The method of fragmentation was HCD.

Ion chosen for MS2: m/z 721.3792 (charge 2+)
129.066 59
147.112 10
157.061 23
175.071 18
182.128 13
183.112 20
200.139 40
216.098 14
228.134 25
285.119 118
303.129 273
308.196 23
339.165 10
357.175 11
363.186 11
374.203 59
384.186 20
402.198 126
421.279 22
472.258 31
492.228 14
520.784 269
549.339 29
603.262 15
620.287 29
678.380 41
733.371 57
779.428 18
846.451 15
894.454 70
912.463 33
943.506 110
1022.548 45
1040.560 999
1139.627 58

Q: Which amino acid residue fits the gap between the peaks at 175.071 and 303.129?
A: The peaks are 128.058 apart, matching glutamine (Q) with residue mass 128.059.

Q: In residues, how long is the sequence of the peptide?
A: Its length is 13 residues.

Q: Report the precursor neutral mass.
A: 1440.744 Da, which is the difference m/z − 1.00728 multiplied by 2.

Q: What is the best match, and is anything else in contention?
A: SSQVPPILQETDK, probability 99%

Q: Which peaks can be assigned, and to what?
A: 147.112 [y1] | 363.186 [y3] | 492.228 [y4] | 620.287 [y5] | 733.371 [y6] | 846.451 [y7] | 943.506 [y8] | 472.258 [y8^2] | 1040.560 [y9] | 520.784 [y9^2] | 1139.627 [y10] | 175.071 [b2] | 303.129 [b3] | 402.198 [b4] | 603.262 [y5-NH3] | 1022.548 [y9-H2O] | 157.061 [b2-H2O] | 285.119 [b3-H2O] | 384.186 [b4-H2O] | 374.203 [a4] | 200.139 [int(QV-CO)] | 216.098 [int(SQ)] | 228.134 [int(QV)] | 308.196 [int(PPI)] | 421.279 [int(PPIL)] | 549.339 [int(PPILQ)] | 678.380 [int(PPILQE)]

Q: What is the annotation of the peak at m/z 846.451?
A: The ion observed at m/z 846.451 is y7. It represents the last 7 residues (ILQETDK), charge 1+.

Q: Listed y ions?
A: y1, y3, y4, y5, y6, y7, y8, y9 and y10.

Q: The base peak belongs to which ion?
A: The annotation at m/z 1040.560 is y9, which stands for the last 9 residues (PPILQETDK), charge 1+.